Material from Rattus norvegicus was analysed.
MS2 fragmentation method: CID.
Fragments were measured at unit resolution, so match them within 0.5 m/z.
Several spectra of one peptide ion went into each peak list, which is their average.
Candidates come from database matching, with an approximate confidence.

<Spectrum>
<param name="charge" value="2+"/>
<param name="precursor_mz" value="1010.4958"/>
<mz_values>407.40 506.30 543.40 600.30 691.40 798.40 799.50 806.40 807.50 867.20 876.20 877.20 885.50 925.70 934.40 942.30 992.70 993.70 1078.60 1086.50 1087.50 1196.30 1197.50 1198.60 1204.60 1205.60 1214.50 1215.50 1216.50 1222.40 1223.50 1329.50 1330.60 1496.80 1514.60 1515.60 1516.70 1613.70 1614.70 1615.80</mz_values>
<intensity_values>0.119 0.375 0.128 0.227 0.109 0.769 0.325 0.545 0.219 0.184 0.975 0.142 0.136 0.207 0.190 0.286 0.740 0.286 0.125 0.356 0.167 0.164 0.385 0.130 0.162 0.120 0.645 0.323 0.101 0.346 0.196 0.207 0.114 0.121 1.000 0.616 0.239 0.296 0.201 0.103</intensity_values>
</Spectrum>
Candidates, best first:
1) GLVHVGQDQGSGSPTGPSSPR, probability 0.99
Modifications: none
Elemental formula: C83H134N28O31
Theoretical neutral mass: 2018.9770 Da
Intensity explained: 79%
Bonds covered: 11 of 20
Source protein: Mitochondrial potassium channel (Ccdc51, Q5PPN7)
Taxon: Rattus norvegicus
Residues whose order the peaks leave open: G1-L2, G6-Q7, G10-S11, P14-T15, G16-R21
Assignments: 506.30 -> b5, 600.30 -> y6, 691.40 -> b7, 798.40 -> y8, 799.50 -> y8 iso1, 806.40 -> b8, 876.20 -> y18 2+, 885.50 -> y9, 925.70 -> y19 2+, 934.40 -> b9, 942.30 -> y10, 1078.60 -> b11, 1086.50 -> y12, 1087.50 -> y12 iso1, 1197.50 -> y13-NH3, 1198.60 -> y13-NH3 iso1, 1204.60 -> b13-H2O, 1205.60 -> b13-H2O iso1, 1214.50 -> y13, 1215.50 -> y13 iso1, 1222.40 -> b13, 1223.50 -> b13 iso1, 1329.50 -> y14, 1330.60 -> y14 iso1, 1514.60 -> y16, 1515.60 -> y16 iso1, 1613.70 -> y17, 1614.70 -> y17 iso1